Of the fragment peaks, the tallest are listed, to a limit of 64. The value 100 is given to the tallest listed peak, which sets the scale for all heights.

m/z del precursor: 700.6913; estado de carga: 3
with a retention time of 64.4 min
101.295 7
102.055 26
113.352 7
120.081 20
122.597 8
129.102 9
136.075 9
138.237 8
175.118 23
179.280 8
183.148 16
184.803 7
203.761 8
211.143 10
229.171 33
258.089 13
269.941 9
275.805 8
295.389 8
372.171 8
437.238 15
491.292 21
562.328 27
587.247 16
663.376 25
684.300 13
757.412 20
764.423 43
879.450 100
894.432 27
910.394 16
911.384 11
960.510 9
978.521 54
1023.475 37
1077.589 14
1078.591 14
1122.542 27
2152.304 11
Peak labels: 102.055 is immonium E | 175.118 is y1 | 183.148 is a2 | 211.143 is b2 | 258.089 is internal PC[Carbamidomethyl] | 437.238 is internal PPLE | 491.292 is y4 | 562.328 is y5 | 587.247 is b5 | 663.376 is y6 | 684.300 is b6 | 757.412 is y14++ | 764.423 is y7 | 879.450 is y8 | 894.432 is b8 | 960.510 is y9-H2O | 978.521 is y9 | 1023.475 is b9 | 1077.589 is y10 | 1078.591 is y10 isotope | 1122.542 is b10
Call: IPC[Carbamidomethyl]ESPPLEVVDTTASTKR (98%)
Formula: C89H150N24O32S; Monoisotopic mass: 2099.0569 Da; Precursor mass error: -2.3 ppm; Intensity explained: 74%; Cleavages seen: 12 of 18; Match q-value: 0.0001; Protein: Proliferation marker protein Ki-67 (MKI67, P46013); Protein positions: 2704-2722; Stretches of unproven order: I1-P2, C3-S5, P7-L8, S16-K18

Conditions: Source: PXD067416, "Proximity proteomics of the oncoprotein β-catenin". Origin (species): Homo sapiens. The sample: strain: HEK293T; material: cells, streptavidin pull-down of biotinylated proteins; treatment: biotin; dose: 500 µM biotin; time: 0.5 h biotin labelling; medium: DMEM with 10% fetal bovine serum. Proteins were proteolysed with trypsin. Spectra were recorded on LTQ Orbitrap Velos using HCD fragmentation.